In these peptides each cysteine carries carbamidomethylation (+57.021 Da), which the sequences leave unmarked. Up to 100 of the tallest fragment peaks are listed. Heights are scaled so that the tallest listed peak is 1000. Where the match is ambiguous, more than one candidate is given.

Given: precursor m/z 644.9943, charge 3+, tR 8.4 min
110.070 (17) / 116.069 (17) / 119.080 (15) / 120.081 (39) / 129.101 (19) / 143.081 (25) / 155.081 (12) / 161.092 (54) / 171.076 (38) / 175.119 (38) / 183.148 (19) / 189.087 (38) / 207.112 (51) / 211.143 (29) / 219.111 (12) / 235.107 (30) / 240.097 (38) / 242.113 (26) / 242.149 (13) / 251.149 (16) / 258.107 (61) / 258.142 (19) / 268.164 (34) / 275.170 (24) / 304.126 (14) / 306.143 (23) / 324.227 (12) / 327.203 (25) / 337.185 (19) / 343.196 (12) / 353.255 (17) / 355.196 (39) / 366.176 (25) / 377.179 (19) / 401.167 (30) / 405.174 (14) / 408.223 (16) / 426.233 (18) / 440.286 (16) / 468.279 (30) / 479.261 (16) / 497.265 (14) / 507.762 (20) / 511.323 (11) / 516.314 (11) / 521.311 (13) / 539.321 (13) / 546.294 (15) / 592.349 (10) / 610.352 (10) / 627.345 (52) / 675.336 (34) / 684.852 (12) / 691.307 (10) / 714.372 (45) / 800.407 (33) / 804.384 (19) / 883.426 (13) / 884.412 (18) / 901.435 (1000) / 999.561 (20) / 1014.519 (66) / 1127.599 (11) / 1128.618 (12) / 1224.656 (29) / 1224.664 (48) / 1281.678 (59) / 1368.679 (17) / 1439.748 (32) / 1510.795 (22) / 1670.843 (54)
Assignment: TSSFAASGPLIPEENKER [0.99]
Modifications: none
Chemical formula: C83H133N23O30
Precursor mass error: +1.1 ppm
Bond coverage: 13 of 17
Neutral mass: 1931.961 Da
Order not shown by the fragments: T1-S2, S3-F4, N15-E17
Matched peaks:
ion	m/z
y1	175.119
y4	546.294
y5	675.336
y6	804.384
y7	901.435
y8	1014.519
y8^2	507.762
y9	1127.599
y10	1224.656
y11	1281.678
y12^2	684.852
y13	1439.748
y14	1510.795
b2	189.087
y7-H2O	883.426
y7-NH3	884.412
b2-H2O	171.076
b3-H2O	258.107
b4-H2O	405.174
b8-H2O	691.307
a2	161.092
internal AA	143.081
internal GP	155.081
internal PL-CO	183.148
internal SF-CO	207.112
internal PL	211.143
internal FA	219.111
internal SF	235.107
internal SGP	242.113
internal KE	258.142
internal GPL	268.164
internal SFA	306.143
internal PLI	324.227
internal SGPL	355.196
internal SFAA	377.179
imm(F)	120.081

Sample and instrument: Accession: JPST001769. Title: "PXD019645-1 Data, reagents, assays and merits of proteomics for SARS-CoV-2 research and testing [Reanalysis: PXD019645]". Peptides were produced with trypsin as the protease. Instrument for these spectra: Orbitrap Fusion Lumos.